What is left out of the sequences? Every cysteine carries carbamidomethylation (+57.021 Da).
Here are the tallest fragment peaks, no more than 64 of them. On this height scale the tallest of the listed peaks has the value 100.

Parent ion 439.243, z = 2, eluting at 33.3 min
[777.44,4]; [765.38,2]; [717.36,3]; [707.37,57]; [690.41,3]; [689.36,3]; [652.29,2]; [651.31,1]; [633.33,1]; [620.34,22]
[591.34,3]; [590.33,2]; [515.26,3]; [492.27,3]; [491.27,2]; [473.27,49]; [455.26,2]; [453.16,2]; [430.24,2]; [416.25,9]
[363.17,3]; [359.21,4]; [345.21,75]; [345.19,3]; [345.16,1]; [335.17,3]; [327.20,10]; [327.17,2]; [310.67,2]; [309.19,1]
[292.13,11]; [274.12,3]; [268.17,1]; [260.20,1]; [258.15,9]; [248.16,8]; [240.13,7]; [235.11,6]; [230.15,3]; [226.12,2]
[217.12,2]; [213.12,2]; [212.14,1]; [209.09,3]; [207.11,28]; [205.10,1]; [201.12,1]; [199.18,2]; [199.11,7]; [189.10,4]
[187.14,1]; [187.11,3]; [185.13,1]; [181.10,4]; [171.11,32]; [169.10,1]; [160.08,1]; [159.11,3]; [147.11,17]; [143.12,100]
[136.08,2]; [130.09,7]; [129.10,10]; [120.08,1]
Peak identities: y1 (147.11), y2 (248.16), y3 (345.21), y4 (416.25), y5 (473.27), y6 (620.34), y6(2+) (310.67), y7 (707.37), b2 (171.11), b3 (258.15), y1-H2O (129.10), y1-NH3 (130.09), y3-H2O (327.20), y5-H2O (455.26), y7-H2O (689.36), y7-H2O(2+) (345.19), b3-H2O (240.13), b6-H2O (515.26), a2 (143.12), a3 (230.15), precursor-H2O(2+) (430.24), internal-AP (169.10), internal-PT-H2O (181.10), internal-PT (199.11), internal-LS (201.12), internal-FG (205.10), internal-SF-CO (207.11), internal-GAP (226.12), internal-SF (235.11), internal-SFG-H2O (274.12), internal-SFG (292.13), internal-GAPT (327.17), internal-SFGA (363.17), Imm-F (120.08)
Suggested sequence: GLSFGAPTK, probability 0.99
Elemental formula: C40H64N10O12; Protein: Glutamate-1-semialdehyde 2,1-aminomutase (hemL, A0AA86ALB2); Residues: 84-92; Species: Sulfurospirillum multivorans; Neutral mass: 876.471 Da; Order taken from the database: G1-L2

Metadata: The study covers Sulfurospirillum multivorans and Sulfurospirillum cavolei NBRC 109482. Conditions of this sample: material: cells; extract: crude extract, short SDS gel cleanup. Protease for the digest: trypsin. The mass spectrometer used was Orbitrap Fusion, with HCD as the fragmentation method.